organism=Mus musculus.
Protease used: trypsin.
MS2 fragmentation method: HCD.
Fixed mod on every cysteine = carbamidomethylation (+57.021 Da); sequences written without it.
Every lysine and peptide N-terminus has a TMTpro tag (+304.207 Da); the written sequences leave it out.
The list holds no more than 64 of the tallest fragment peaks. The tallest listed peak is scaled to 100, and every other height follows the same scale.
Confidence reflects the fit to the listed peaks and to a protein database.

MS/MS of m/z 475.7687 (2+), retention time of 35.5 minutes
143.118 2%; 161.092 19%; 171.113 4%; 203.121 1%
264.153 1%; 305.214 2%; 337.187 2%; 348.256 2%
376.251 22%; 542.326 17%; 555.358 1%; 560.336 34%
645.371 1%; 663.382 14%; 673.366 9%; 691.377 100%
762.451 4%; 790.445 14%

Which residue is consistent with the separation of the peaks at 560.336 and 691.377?
The two peaks differ by 131.041; this matches methionine (M), residue mass 131.040.

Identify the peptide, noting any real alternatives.
#1 APSMVAA	0.95

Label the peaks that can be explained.
b4 691.377
b3 560.336
b1 376.251
y2 161.092
b3-H2O 542.326
a4 663.382
b5 790.445
b4-H2O 673.366
int(VA) 171.113
a5 762.451
int(VA-CO) 143.118
whole tag 305.214
a1 348.256

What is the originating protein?
ATP synthase F(0) complex subunit g, mitochondrial (Atp5mg, Q9CPQ8), residues 12 to 18.